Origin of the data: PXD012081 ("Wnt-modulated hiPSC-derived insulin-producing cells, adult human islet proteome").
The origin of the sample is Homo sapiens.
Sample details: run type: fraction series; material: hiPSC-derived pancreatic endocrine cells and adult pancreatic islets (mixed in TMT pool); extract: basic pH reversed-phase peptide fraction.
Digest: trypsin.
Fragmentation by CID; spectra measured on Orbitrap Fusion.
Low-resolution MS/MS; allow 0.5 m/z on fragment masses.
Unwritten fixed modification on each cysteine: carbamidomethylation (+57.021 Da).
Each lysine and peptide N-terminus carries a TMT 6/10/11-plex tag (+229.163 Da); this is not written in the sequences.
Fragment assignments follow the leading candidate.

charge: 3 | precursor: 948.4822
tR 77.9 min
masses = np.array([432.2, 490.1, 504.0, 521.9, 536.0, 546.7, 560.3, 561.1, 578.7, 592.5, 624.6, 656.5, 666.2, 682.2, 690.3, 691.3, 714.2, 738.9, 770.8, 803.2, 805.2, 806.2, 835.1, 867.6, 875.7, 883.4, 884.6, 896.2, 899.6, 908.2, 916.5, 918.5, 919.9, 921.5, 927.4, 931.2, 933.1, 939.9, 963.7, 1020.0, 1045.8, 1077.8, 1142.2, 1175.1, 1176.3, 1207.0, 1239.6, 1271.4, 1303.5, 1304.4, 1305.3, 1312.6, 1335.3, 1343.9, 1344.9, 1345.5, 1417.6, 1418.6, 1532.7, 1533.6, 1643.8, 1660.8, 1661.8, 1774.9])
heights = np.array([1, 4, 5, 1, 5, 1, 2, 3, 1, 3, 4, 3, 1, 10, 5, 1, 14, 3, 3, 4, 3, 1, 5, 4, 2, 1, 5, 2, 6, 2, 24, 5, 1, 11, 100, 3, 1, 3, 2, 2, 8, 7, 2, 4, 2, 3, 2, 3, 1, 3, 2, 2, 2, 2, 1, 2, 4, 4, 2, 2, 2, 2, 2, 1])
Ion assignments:
ion	m/z
y5	561.1
y6 +E	690.3
y7 +D	805.2
y8 +L	918.5
y11 +EEQ	1304.4
y12 +L	1417.6
y14 +QD	1660.8
b5^2+	536.0
b6^2+ +I	592.5
b7^2+ +Q	656.5
b8^2+ +D	714.2
b10^2+ +LE	835.1
b11^2+ +E	899.6
b14^2+ +QLD	1077.8
b4-17	916.5
y6 13C	691.3
y7 13C	806.2
y11 13C	1305.3
y14 13C	1661.8
Leading candidate: KM(+15.99)QAHIQDLEEQLDEEEGAR
Confidence in the match: 0.99
Formula: C113[13C]8H197N31[15N]2O43S
Monoisotopic mass: 2842.4173 Da
Matched intensity: 30%
Bond coverage: 11 of 19
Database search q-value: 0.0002
Protein match: Myosin-10 (MYH10, P35580)
Protein positions: 947-966
Neutral mass: 2842.425 Da